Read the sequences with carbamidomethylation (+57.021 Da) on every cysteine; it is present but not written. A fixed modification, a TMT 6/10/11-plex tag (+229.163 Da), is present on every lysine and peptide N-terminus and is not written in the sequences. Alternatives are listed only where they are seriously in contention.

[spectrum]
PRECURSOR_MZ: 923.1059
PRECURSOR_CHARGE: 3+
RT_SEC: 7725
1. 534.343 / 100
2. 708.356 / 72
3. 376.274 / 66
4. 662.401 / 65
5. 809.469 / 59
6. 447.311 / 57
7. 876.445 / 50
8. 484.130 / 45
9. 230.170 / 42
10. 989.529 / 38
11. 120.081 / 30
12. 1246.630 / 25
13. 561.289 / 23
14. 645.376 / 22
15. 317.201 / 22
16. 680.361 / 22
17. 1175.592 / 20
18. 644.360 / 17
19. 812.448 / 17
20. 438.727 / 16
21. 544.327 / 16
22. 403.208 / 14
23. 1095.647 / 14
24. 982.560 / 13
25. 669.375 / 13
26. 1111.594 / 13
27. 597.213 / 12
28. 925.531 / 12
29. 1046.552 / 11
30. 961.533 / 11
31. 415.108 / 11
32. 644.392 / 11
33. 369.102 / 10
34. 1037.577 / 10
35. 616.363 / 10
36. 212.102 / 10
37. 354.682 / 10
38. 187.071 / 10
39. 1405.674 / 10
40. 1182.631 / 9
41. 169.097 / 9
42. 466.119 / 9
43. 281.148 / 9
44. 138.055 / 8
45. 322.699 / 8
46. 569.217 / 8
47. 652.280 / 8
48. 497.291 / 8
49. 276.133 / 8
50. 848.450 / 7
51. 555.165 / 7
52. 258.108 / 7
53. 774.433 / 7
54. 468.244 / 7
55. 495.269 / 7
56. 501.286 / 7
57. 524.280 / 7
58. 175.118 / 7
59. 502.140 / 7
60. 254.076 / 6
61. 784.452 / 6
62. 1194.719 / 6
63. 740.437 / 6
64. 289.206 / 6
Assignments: 376.274 = y1, 447.311 = y2, 534.343 = y3, 662.401 = y4, 809.469 = y5, 1037.577 = y7, 317.201 = b1, 561.289 = b3, 708.356 = b4, 876.445 = b6, 989.529 = b7, 1046.552 = b8, 1175.592 = b9, 1246.630 = b10, 644.392 = y4-H2O, 645.376 = y4-NH3, 322.699 = y4-H2O^2, 497.291 = b3-CH4SO, 644.360 = b4-CH4SO, 812.448 = b6-CH4SO, 925.531 = b7-CH4SO, 1111.594 = b9-CH4SO, 1182.631 = b10-CH4SO, 289.206 = a1, 680.361 = a4, 848.450 = a6, 961.533 = a7, 169.097 = PA internal, 187.071 = GE internal, 258.108 = GEA internal, 276.133 = FQ internal, 468.244 = PALGE internal, 120.081 = immonium F, 230.170 = intact tag
Putative peptide: SPM(+15.99)FPALGEASS(+79.97)DDDLFQSAK
Assignment confidence: 0.60
Could also be: SPM(+15.99)FPALGEAS(+79.97)SDDDLFQSAK (prob. 0.40)
Localization is not certain.
Measured neutral mass: 2766.296 Da

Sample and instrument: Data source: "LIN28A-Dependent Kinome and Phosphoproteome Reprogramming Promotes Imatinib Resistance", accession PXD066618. Biological source: Homo sapiens. The sample: material: cells; medium: IMDM with GlutaMAX and 10% fetal bovine serum; extract: pSer/pThr phosphopeptides (Ti4+-IMAC). Enzymatic digestion was performed using trypsin. Measured on Q Exactive Plus (HCD).